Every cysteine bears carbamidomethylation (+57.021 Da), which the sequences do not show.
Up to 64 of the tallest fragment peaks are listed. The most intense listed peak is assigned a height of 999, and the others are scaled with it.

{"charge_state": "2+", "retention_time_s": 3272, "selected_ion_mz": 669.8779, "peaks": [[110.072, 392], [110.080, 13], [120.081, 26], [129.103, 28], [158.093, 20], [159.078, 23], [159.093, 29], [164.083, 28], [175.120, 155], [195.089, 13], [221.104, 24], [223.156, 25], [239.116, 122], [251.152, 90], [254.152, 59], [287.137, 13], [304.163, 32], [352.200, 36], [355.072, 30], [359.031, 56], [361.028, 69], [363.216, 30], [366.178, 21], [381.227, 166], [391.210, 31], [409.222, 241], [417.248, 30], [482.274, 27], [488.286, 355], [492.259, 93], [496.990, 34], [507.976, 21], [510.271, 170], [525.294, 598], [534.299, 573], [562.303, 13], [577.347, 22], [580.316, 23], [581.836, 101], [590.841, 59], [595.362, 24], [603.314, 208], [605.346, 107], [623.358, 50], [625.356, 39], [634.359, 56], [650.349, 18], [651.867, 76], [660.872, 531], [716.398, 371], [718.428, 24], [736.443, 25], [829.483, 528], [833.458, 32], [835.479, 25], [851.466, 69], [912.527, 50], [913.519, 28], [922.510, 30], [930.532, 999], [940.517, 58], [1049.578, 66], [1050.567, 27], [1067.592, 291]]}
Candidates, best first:
#1 ASIHTLLDALER - 99%
Molecular formula: C58H99N17O19 | Calculated mass: 1337.7303 Da | Precursor mass error: +8.2 ppm | Bonds covered: 11 of 11 | Source protein: Tumor necrosis factor receptor superfamily member 10A (TNFRSF10A, O00220) | Neutral mass: 1337.741 Da
Labelled peaks: 110.072 immonium H; 158.093 y1-NH3; 159.078 b2; 175.120 y1; 221.104 internal-HT-H2O; 223.156 internal-IH-CO; 239.116 internal-HT; 251.152 internal-IH; 254.152 b3-H2O; 287.137 y2-NH3; 304.163 y2; 352.200 internal-IHT; 381.227 a4; 391.210 b4-H2O; 409.222 b4; 417.248 y3; 482.274 a5; 488.286 y4; 492.259 b5-H2O; 510.271 b5; 525.294 y9-H2O²⁺; 534.299 y9²⁺; 581.836 y10-H2O²⁺; 590.841 y10²⁺; 595.362 a6; 603.314 y5; 605.346 b6-H2O; 623.358 b6; 625.356 y11-H2O²⁺; 634.359 y11²⁺; 660.872 prec-H2O²⁺; 716.398 y6; 718.428 b7-H2O; 736.443 b7; 829.483 y7; 833.458 b8-H2O; 851.466 b8; 912.527 y8-H2O; 922.510 b9; 930.532 y8; 1049.578 y9-H2O; 1050.567 y9-NH3; 1067.592 y9

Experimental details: The sample was prepared from Homo sapiens. Dissociation method: HCD.